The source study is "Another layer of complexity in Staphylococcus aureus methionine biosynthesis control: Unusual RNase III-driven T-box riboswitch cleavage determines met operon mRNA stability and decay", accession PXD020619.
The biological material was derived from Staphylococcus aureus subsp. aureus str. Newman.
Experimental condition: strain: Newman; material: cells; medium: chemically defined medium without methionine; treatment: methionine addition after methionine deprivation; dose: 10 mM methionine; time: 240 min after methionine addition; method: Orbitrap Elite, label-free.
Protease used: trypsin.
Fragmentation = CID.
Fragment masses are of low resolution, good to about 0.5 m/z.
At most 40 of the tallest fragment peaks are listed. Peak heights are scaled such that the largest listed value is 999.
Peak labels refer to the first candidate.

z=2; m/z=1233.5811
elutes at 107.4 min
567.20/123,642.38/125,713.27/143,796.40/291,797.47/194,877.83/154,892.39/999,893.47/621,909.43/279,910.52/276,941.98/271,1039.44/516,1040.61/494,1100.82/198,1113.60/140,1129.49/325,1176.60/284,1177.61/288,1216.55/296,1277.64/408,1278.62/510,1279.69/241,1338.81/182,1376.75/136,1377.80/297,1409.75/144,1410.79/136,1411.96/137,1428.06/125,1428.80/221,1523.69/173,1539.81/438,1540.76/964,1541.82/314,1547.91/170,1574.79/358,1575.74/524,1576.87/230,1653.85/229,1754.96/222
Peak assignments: {"892.39": "y7", "893.47": "y7 13C", "1039.44": "y8", "1539.81": "y12", "1277.64": "y10", "1574.79": "b15", "796.40": "b9-18", "1176.60": "y9", "909.43": "b10-18", "1653.85": "b16-18", "1409.75": "b14-18", "713.27": "b8", "1410.79": "b14-18 13C", "1376.75": "y11", "642.38": "b7", "567.20": "b6-18"}
Rank 1: (pyro)-QGVSTEGATIYVTHFPC(cam)LNC(cam)TK, 90%
Mods: cyclisation to pyroglutamate on the N-terminus, carbamidomethylation on C17 and carbamidomethylation on C20
Elemental formula: C107H164N28O35S2
Calculated monoisotopic mass: 2465.1355 Da
Precursor error: +4.9 ppm
Protein match: ComE operon protein 2 (comEB, A0A0H3K8F5)
Precursor neutral mass: 2465.148 Da
Order not fixed by the main ion series: Q1-G7, T9-I10, P16-K22